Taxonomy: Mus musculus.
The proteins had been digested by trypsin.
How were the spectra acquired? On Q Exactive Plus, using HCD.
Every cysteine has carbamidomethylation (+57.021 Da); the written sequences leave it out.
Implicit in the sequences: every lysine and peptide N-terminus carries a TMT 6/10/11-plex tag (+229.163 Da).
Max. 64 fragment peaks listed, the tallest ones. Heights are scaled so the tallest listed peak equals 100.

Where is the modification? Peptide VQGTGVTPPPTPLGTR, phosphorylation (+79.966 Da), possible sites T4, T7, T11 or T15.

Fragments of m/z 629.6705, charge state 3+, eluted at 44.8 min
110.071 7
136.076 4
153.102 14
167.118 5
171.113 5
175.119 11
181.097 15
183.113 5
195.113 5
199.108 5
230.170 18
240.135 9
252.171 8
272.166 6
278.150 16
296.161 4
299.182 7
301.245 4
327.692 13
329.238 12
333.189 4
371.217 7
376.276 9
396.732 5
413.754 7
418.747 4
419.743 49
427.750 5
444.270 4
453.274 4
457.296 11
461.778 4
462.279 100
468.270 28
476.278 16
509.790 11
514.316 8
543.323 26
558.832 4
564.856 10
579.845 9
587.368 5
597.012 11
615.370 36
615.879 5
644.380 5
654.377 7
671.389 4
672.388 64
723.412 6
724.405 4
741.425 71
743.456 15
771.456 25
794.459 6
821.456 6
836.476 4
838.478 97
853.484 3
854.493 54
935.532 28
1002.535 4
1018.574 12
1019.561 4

Checked against b4 at 615.370, b5 at 672.388 and b6 at 771.456: T7 fits, no fit for T4. Localization to T7 is in line with y8²⁺ at 419.743, y7 at 741.425 and y8 at 838.478; localization to T11 is not. T7 fits y8²⁺ at 419.743, y7 at 741.425 and y8 at 838.478; the alternative, T15, fails to. Localized to T7: VQGTGVT[+79.9663]PPPTPLGTR.

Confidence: 99%
Peak annotations: [(167.118, "int PP-CO"), (171.113, "int LG"), (175.119, "y1"), (181.097, "int PT-H2O"), (195.113, "int PP"), (199.108, "int PT"), (230.170, "tag ion"), (272.166, "y5²⁺"), (278.150, "int PPT-H2O"), (296.161, "int PPT"), (301.245, "a1"), (329.238, "b1"), (333.189, "y3"), (371.217, "y7²⁺"), (419.743, "y8²⁺"), (457.296, "b2"), (468.270, "y9²⁺"), (509.790, "y10-H3PO4²⁺"), (514.316, "b3"), (543.323, "y5"), (587.368, "a4"), (597.012, "precursor-H3PO4³⁺"), (615.370, "b4"), (654.377, "b5-H2O"), (672.388, "b5"), (723.412, "y7-H2O"), (724.405, "y7-NH3"), (741.425, "y7"), (771.456, "b6"), (821.456, "y8-NH3"), (838.478, "y8"), (854.493, "b7-H3PO4"), (935.532, "y9"), (1018.574, "y10-H3PO4")]